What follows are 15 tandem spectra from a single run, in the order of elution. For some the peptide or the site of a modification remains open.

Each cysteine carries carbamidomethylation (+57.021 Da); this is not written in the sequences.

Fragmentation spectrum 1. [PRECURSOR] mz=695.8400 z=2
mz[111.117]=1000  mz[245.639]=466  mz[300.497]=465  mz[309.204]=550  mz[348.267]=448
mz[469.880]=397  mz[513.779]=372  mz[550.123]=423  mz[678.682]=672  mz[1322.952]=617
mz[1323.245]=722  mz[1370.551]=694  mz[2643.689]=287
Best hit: unidentified

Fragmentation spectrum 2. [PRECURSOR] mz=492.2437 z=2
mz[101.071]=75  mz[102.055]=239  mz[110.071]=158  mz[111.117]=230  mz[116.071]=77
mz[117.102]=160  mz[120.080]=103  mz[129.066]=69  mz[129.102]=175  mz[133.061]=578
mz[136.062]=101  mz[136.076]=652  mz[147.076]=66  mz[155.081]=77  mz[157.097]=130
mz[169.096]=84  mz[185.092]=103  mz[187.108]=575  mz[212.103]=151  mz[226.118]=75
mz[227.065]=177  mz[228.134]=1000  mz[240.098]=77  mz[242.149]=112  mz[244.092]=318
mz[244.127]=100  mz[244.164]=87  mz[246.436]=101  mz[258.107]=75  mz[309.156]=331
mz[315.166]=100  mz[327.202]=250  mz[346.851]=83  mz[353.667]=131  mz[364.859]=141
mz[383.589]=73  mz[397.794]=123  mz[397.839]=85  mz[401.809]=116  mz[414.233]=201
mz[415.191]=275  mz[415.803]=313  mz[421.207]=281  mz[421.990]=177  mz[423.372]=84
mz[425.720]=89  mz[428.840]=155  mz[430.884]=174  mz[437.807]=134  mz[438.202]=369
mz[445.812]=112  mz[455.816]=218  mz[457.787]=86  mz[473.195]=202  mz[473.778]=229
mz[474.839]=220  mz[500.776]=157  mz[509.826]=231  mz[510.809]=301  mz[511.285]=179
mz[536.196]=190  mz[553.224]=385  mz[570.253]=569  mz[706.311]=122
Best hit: no confident match

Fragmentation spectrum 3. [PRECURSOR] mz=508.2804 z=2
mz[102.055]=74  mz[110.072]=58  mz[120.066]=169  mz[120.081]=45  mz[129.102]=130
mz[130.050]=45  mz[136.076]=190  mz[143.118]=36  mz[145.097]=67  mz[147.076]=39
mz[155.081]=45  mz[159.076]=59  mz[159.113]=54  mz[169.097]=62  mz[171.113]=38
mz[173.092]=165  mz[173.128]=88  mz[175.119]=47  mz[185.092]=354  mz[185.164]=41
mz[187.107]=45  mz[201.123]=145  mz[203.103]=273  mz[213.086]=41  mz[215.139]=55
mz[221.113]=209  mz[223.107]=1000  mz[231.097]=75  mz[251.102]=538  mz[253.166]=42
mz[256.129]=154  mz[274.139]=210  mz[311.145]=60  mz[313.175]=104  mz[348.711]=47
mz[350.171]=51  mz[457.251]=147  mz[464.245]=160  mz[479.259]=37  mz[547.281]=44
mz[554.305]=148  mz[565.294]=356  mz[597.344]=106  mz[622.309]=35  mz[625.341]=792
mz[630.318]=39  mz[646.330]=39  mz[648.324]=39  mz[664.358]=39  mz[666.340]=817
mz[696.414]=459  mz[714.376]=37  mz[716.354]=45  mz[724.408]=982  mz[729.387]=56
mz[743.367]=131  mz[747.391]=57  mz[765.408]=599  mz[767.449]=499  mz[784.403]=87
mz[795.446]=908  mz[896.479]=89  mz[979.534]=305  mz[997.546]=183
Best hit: RTQAPAVATT [fairly high]
Species: Mus musculus; Order not fixed by the main ion series: R1-A4
Peaks accounted for:
y1-H2O	102.055
y1	120.066
y2-H2O	203.103
y2	221.113
y3-H2O	274.139
b6++	313.175
b4	457.251
b5	554.305
a6	597.344
b6	625.341
a7	696.414
b7	724.408
a8	767.449
b8	795.446

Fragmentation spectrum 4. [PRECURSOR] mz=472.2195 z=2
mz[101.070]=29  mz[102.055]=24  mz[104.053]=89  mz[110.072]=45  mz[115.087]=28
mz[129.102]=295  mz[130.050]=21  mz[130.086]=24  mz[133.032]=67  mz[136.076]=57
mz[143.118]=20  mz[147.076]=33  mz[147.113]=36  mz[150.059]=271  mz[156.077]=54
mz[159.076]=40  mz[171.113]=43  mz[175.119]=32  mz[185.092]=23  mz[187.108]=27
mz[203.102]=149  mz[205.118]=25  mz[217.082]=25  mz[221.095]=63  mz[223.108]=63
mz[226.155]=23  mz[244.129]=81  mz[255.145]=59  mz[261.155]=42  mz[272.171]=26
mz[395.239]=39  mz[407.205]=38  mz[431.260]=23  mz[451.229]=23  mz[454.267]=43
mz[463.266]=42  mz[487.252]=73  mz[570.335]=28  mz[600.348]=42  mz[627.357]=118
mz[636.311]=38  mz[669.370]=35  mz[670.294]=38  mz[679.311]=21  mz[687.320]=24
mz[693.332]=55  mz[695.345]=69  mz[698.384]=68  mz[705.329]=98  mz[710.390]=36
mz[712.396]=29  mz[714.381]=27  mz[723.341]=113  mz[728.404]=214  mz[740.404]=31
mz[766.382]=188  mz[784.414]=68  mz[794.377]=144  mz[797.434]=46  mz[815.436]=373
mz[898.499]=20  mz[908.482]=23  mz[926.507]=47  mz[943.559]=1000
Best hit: SYRQTSAM [fairly high]
Species: Mus musculus; Order not fixed by the main ion series: S1-Y2, Q4-T5
Peaks accounted for:
immonium Q	101.070
immonium M	104.053
immonium Y	136.076
y1	150.059
y2	221.095
a2	223.108
b3	407.205
b5	636.311
y6	693.332
a6	695.345
b6-H2O	705.329
b6	723.341
a7	766.382
b7	794.377

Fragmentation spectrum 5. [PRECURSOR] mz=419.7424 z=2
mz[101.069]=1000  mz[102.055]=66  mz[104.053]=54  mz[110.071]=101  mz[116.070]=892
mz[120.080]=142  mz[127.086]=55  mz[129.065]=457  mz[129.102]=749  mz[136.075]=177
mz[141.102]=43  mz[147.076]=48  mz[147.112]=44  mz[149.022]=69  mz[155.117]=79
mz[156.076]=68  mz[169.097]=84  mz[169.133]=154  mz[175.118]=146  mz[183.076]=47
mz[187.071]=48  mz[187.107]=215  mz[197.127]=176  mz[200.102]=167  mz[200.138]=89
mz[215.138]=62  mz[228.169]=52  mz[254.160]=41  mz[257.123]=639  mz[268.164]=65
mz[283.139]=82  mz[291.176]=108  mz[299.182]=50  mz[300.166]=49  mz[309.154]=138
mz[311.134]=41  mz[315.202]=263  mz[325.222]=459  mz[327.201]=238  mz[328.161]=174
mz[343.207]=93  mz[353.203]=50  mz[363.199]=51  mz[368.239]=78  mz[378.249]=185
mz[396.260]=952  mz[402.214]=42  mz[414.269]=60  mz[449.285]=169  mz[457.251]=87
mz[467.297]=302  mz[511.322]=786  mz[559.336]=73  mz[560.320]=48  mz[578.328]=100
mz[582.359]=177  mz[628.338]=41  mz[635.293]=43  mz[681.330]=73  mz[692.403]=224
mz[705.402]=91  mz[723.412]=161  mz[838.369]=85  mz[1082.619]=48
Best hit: GAQAPVKAP [high]
Order not fixed by the main ion series: G1-A2
Peaks accounted for:
a2	101.069
y1	116.070
b2	129.065
y2-H2O	169.097
internal PV-CO	169.133
y2	187.107
internal PV	197.127
internal AQ	200.102
internal KA	200.138
internal VK	228.169
b3	257.123
internal APV	268.164
a4	300.166
b4-NH3	311.134
y3	315.202
internal PVK	325.222
b4	328.161
b8-H2O++	353.203
y4-H2O	396.260
y4	414.269
y5	511.322
y6	582.359
b8-H2O	705.402
b8	723.412

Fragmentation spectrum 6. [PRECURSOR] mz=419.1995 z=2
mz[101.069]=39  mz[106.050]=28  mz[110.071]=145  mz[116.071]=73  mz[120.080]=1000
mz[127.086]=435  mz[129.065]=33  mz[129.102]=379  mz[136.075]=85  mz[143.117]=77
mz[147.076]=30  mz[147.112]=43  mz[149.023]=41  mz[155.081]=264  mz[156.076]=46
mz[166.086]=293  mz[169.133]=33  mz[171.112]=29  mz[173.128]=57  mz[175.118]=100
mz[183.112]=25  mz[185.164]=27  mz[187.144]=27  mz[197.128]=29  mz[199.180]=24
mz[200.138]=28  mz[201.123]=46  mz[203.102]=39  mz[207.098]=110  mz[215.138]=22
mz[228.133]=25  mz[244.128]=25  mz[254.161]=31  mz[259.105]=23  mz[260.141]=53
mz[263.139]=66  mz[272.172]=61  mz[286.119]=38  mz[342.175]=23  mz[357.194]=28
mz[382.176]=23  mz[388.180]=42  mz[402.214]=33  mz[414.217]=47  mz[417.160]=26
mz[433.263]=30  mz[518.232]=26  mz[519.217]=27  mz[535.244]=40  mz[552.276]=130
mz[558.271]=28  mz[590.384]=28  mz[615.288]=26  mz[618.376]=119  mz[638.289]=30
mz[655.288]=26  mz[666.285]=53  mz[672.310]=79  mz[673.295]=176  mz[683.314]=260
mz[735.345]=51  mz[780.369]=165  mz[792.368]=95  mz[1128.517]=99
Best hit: unidentified

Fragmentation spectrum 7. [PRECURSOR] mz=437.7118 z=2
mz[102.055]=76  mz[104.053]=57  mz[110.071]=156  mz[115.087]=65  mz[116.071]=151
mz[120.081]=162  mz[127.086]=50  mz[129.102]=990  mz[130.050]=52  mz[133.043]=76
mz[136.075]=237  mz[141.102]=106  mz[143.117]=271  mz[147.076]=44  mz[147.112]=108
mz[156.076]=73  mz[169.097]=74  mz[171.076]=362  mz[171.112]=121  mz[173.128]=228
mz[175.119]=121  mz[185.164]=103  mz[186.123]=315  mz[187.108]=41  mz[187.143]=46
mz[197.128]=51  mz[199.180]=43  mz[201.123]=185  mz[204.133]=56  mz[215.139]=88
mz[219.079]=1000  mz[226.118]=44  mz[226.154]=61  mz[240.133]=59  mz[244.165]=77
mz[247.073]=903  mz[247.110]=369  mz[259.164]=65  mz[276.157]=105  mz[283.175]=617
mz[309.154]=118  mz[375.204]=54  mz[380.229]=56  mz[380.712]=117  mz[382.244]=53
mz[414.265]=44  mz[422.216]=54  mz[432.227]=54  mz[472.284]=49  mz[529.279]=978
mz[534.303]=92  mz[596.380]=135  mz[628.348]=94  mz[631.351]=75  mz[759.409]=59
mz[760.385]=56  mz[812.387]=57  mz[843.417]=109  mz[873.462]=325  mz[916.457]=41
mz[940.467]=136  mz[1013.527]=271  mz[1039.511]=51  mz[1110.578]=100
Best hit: DMVPGKPM [fairly high]
Species: Mus musculus; Order not fixed by the main ion series: D1-M2, P7-M8
Peaks accounted for:
immonium M	104.053
a2	219.079
b2	247.073
y2	247.110
internal PGK	283.175
y3	375.204
internal PGKP	380.229
internal VPGK	382.244
y4	432.227
y5	529.279
y6	628.348

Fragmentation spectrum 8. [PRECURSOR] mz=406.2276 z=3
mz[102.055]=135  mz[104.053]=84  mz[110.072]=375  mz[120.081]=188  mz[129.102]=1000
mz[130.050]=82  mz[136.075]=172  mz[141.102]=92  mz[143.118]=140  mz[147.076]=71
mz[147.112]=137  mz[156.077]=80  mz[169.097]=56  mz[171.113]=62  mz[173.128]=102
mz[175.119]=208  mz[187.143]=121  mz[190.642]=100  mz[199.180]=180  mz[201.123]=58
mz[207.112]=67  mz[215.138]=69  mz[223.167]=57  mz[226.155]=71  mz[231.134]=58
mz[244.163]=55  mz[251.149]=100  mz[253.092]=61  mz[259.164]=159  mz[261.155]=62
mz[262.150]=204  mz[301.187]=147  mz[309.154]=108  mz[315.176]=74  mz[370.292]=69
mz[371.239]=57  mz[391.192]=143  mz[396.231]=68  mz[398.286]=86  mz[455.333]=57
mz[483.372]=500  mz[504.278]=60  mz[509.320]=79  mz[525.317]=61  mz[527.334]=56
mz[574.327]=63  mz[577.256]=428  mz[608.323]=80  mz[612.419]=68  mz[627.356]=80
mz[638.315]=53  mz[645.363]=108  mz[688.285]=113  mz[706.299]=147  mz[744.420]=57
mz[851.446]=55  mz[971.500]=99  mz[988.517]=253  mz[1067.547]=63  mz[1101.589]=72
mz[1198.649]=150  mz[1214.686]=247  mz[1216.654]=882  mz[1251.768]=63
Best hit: RKLLEGEESR [high]
Order not fixed by the main ion series: R1-L3, G6-E7
Peaks accounted for:
immonium E	102.055
y1	175.119
b3-H2O++	190.642
y2	262.150
a3	370.292
y3	391.192
b3	398.286
y5	577.256
y6-H2O	688.285
y6	706.299
p	1216.654

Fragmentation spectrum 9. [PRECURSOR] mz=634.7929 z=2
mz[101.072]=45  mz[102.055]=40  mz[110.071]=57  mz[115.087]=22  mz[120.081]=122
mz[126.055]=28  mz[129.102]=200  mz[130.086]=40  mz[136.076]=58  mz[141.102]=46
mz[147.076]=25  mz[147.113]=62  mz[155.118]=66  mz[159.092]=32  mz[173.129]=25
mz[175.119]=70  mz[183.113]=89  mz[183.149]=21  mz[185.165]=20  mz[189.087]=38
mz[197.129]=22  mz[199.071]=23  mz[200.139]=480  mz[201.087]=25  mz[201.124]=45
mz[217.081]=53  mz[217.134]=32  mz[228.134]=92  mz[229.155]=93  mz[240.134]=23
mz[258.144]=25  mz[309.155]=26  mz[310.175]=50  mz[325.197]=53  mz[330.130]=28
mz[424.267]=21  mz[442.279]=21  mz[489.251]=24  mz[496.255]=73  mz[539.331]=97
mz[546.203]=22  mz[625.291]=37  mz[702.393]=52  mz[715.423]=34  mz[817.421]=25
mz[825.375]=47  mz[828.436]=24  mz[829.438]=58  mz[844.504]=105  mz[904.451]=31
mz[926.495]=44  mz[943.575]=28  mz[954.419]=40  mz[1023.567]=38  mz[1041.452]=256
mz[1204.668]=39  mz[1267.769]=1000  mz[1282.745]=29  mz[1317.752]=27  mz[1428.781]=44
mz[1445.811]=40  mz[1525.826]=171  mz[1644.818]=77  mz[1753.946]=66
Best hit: NISEAEEWYK [high]
Species: Mus musculus; Order not fixed by the main ion series: N1-I2, A5-E7
Peaks accounted for:
immonium E	102.055
y1-H2O	129.102
y1-NH3	130.086
immonium Y	136.076
y1	147.113
immonium W	159.092
a2	200.139
b2	228.134
y2	310.175
internal EAE	330.130
y3	496.255
y6	825.375
y7	954.419
y8	1041.452

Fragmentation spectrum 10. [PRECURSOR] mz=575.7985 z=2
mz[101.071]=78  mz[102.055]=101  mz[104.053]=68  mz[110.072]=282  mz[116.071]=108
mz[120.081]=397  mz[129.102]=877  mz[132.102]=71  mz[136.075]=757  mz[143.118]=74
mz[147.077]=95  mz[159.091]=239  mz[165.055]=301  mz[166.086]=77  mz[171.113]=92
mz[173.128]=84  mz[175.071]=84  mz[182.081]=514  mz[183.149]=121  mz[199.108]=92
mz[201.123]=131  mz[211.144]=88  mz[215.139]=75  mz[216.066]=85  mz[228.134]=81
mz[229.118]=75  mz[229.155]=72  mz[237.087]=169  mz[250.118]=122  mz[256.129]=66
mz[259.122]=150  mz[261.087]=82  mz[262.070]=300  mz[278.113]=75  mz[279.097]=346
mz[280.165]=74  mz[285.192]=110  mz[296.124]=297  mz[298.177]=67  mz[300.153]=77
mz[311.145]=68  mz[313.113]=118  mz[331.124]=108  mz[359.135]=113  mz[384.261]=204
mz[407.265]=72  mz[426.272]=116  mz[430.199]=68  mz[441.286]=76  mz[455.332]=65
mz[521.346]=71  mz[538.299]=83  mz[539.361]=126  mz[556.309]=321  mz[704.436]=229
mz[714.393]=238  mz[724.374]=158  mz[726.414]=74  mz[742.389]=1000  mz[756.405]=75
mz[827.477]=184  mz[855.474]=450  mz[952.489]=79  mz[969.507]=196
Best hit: KGVVGDWINY [high]
Species: Mus musculus; Order not fixed by the main ion series: K1-V3
Peaks accounted for:
immonium Y	136.075
immonium W	159.091
y1	182.081
internal IN	228.134
y2-H2O	278.113
y2-NH3	279.097
b3	285.192
y2	296.124
internal GDW	359.135
b4	384.261
b5	441.286
b6-H2O	538.299
b6	556.309
a7	714.393
b7-H2O	724.374
b7	742.389
a8	827.477
b8	855.474
b9-NH3	952.489
b9	969.507

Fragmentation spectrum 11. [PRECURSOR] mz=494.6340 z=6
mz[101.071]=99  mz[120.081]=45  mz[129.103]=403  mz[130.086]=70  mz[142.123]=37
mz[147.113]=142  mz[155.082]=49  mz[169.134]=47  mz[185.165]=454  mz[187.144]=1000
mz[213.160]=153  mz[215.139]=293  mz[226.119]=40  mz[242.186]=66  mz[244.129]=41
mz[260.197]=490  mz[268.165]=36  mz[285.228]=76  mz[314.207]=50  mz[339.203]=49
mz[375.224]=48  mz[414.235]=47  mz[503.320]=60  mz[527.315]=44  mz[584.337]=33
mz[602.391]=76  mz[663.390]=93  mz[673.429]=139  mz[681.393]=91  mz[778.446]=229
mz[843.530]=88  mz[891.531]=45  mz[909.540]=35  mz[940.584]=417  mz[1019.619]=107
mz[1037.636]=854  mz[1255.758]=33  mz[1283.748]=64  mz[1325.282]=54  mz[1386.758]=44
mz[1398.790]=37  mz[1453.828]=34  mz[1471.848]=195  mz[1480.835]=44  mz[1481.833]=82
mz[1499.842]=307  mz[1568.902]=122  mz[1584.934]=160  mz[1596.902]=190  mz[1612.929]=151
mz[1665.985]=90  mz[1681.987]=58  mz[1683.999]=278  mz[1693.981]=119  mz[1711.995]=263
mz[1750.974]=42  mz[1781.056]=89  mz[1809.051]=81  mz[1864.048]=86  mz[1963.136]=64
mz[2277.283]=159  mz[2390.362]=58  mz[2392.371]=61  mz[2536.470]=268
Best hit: none found

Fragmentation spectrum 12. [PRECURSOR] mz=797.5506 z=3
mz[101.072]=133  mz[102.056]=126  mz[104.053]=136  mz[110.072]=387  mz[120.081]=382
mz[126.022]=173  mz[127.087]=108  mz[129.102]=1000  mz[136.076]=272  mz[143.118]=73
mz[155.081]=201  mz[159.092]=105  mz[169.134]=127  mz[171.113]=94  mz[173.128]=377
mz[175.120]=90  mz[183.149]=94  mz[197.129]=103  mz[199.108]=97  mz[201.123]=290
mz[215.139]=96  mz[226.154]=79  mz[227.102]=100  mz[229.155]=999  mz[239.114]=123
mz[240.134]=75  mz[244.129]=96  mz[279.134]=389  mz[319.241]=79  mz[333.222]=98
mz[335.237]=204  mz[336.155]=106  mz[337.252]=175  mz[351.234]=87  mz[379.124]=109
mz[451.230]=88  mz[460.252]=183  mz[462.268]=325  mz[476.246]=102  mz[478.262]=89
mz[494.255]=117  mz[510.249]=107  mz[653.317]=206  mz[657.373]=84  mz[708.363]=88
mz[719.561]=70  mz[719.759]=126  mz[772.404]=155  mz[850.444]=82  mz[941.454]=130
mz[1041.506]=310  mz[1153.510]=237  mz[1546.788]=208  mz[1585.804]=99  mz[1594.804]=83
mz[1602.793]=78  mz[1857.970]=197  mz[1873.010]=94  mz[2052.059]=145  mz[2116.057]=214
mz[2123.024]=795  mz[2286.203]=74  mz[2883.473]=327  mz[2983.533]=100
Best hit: unidentified

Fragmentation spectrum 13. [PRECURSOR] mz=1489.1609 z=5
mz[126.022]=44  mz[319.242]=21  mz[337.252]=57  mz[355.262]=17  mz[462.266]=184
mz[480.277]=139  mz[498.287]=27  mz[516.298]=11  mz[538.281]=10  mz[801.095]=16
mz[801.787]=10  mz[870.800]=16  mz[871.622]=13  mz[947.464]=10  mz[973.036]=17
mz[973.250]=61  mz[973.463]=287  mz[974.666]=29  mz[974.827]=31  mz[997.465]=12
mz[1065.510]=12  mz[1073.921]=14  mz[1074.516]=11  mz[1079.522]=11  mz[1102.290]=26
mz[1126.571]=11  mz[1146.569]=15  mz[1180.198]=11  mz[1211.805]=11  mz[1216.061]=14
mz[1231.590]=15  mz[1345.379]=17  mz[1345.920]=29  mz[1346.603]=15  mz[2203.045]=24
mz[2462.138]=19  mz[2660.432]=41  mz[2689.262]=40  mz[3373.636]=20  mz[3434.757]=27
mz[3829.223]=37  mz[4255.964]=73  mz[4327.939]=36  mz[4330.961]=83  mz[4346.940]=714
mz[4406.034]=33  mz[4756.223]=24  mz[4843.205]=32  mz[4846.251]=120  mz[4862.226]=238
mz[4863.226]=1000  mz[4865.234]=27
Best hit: unknown

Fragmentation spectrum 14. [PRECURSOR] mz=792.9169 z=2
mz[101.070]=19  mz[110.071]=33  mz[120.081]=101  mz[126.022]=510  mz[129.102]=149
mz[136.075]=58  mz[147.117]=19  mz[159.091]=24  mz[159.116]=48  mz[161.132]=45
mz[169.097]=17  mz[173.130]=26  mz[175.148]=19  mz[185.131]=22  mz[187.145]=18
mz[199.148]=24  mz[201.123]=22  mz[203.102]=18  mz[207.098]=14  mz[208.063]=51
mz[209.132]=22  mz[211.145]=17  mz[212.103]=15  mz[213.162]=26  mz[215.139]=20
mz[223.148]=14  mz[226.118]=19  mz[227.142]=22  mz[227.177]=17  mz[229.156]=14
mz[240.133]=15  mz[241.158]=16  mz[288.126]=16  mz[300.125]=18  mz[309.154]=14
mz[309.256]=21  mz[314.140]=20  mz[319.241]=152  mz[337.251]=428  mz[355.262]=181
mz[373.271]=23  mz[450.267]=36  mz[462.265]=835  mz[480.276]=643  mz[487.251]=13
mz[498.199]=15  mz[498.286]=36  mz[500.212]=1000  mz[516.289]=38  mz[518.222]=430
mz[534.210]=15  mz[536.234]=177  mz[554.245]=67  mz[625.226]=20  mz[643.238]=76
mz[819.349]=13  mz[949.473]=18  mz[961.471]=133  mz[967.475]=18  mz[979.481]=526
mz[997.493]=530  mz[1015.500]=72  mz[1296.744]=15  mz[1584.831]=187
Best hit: unknown

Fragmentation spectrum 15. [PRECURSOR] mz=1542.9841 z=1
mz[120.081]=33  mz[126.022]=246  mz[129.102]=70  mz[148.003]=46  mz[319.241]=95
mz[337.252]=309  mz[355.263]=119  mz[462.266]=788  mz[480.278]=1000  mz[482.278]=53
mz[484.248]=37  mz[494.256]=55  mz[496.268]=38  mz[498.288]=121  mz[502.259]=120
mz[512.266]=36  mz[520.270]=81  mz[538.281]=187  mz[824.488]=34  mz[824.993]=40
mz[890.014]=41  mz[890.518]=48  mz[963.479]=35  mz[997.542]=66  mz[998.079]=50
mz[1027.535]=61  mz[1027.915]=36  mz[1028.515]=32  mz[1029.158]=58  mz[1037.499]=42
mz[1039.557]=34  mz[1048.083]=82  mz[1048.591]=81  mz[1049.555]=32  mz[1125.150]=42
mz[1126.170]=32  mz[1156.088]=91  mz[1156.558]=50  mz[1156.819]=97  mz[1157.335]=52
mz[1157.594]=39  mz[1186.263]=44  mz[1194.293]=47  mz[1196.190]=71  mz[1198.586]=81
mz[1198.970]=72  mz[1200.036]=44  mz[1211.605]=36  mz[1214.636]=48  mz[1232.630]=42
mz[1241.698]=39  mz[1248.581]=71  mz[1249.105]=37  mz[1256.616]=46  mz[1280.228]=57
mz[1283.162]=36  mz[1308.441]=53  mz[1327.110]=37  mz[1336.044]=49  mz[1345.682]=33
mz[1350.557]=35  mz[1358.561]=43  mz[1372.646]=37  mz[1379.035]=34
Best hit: ILKAKRQPKKVSF [low]
Peaks accounted for:
immonium F	120.081
b3	355.263
y4	480.278

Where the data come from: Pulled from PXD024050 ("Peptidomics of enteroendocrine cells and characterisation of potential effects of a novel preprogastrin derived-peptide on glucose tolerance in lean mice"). Derived from Mus musculus. Peptidomics of mouse enteroendocrine cells (FACS-purified NeuroD1/YFP-positive cells), gastrointestinal tissue and primary intestinal culture supernatants to identify novel gut-derived peptides. Designs include regional comparison along the gut, basal versus forskolin/IBMX/glucose-stimulated secretion, and lean versus high fat diet-fed mice. Selected candidate peptides were then tested in vivo for effects on glucose tolerance. Digestion: none; peptides measured without protease treatment. Acquisition instrument: Q Exactive.